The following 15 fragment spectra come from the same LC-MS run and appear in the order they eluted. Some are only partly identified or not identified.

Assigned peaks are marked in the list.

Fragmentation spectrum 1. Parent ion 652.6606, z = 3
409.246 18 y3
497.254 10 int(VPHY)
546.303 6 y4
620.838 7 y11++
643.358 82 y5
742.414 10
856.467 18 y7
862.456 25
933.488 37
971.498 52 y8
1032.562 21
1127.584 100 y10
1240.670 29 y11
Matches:
#1 VQEAAGC[+57.0215]LGVDNVPHYVK, 90%

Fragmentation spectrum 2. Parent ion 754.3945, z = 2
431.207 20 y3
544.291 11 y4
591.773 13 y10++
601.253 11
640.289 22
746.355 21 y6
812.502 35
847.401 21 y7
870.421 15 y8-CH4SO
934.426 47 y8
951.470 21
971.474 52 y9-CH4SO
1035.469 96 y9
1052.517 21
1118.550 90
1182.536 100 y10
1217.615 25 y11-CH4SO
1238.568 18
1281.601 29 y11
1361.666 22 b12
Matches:
#1 ILVFTSTSDIHM[+15.9949]K, 99%

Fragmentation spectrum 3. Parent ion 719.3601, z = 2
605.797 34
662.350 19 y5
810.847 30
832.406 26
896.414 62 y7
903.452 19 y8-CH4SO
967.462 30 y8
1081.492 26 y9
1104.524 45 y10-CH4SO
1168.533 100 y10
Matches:
#1 AVVSNASM[+15.9949]WDTLK, 90%

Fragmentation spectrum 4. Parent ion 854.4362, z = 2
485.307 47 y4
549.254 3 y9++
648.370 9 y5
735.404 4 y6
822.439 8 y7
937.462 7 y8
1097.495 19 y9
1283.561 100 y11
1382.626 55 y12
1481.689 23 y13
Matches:
#1 IIVVGEC[+57.0215]DSSYPIQK, 99%

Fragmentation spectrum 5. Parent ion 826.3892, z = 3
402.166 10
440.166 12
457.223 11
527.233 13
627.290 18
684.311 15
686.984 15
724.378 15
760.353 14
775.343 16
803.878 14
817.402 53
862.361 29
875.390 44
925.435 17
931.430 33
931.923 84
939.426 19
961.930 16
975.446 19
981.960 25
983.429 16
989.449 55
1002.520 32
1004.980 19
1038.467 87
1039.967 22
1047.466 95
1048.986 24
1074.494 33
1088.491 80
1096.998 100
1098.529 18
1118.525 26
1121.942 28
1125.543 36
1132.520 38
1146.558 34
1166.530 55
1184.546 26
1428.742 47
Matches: none found

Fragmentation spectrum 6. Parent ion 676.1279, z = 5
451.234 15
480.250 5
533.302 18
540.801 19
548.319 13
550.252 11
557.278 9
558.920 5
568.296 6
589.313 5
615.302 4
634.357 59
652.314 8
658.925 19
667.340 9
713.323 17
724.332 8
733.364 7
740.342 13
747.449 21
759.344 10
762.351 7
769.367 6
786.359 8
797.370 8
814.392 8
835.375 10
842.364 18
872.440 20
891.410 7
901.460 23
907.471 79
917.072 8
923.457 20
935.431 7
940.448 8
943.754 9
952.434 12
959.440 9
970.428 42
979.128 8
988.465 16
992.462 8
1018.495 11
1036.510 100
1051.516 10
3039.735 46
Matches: no peptide assigned

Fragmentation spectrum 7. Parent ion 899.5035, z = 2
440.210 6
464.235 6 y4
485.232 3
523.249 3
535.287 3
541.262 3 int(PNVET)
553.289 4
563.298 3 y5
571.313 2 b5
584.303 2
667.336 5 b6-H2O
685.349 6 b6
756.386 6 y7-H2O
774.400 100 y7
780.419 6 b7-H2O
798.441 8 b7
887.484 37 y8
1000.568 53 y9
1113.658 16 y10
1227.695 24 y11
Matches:
#1 LTVEQNIIIPNVETSK, 90%

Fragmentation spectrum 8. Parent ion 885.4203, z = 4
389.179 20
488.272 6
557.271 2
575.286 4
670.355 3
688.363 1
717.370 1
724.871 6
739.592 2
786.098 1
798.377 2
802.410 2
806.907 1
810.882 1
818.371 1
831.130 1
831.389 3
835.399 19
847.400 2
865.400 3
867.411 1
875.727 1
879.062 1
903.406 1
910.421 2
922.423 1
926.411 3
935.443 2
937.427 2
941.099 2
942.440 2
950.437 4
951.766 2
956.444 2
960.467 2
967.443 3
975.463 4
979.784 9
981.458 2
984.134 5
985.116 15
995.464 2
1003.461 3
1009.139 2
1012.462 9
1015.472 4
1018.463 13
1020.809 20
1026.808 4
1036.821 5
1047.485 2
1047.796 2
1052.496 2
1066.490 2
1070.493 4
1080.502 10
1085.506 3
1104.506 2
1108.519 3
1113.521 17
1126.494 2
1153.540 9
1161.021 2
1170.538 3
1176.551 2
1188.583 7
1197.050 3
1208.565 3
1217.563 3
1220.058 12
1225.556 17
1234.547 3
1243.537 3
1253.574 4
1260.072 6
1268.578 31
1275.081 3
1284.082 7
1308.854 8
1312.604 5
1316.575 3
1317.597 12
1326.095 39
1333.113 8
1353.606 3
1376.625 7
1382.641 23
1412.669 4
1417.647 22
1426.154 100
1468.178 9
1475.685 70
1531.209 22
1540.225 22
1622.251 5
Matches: not identified

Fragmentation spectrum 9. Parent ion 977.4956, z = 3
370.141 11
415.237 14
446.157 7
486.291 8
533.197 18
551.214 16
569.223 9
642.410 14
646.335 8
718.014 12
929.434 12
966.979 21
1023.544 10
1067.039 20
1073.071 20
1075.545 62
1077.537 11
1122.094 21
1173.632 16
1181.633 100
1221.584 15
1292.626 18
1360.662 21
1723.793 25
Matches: no peptide assigned

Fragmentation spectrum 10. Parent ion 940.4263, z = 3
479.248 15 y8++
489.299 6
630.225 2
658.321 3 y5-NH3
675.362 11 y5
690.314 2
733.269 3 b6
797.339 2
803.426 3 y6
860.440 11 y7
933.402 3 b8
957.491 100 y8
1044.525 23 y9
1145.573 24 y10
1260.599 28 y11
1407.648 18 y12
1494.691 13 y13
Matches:
#1 TSQDWDTVGYTASFDTSPGQWQSVR, 90%

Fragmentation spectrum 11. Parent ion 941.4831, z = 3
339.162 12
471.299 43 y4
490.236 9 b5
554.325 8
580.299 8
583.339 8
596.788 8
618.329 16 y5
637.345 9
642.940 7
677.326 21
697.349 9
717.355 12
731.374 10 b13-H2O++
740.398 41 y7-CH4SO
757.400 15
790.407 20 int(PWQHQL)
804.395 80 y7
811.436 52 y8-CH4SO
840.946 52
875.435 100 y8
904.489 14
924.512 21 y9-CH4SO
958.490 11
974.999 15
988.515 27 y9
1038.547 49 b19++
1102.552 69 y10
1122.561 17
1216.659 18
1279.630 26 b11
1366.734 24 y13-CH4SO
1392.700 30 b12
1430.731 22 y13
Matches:
#1 FSSPAPWQHQLLSQLNLAGEM[+15.9949]PNLK, 90%

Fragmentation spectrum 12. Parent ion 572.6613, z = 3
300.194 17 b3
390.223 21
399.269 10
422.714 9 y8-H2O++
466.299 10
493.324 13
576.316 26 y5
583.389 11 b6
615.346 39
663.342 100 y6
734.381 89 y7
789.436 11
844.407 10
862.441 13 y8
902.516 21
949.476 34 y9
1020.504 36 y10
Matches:
#1 VSLVLALASQASSVSQR, 99%

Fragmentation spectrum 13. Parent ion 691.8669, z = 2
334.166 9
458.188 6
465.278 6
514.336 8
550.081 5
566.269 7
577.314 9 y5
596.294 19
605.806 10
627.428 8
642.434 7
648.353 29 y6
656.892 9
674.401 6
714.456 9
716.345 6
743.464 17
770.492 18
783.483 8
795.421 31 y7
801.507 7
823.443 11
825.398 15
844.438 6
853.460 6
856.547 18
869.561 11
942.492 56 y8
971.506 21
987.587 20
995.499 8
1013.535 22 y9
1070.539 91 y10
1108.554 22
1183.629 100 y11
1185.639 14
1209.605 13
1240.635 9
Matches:
#1 AQLGAFFAGMTIR, 99%

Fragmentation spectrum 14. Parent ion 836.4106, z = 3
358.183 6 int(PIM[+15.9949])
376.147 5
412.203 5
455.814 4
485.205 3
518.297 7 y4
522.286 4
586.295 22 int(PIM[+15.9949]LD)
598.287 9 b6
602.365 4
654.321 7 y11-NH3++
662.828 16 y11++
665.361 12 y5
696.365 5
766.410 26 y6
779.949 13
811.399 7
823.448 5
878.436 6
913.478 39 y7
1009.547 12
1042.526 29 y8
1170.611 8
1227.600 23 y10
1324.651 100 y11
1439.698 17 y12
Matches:
#1 SGDLPQPIM[+15.9949]LDPGQEFTFTIER, 90%

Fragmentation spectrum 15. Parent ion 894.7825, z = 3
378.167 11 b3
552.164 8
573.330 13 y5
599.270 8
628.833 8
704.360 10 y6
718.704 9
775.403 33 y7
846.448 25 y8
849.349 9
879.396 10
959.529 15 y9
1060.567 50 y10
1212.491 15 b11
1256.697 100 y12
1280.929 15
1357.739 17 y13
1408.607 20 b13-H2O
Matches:
#1 TEFVASM[+15.9949]SDDLLTPVTLAAMSEPLK, 90%

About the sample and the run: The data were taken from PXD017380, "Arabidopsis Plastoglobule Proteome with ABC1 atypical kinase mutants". The sample derives from Arabidopsis thaliana. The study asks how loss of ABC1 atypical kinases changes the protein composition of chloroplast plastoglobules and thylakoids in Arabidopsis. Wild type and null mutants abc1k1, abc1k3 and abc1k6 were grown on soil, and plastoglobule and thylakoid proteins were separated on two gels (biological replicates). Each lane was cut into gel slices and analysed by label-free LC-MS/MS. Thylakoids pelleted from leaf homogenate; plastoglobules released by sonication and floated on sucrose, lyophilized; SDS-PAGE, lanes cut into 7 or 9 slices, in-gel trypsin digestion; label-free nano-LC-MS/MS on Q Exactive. Recorded for this sample: strain: Col-0; time: 2.5 weeks growth; medium: soil, 16 hour photoperiod. Proteins were subjected to digestion with trypsin. Instrument used: Q Exactive.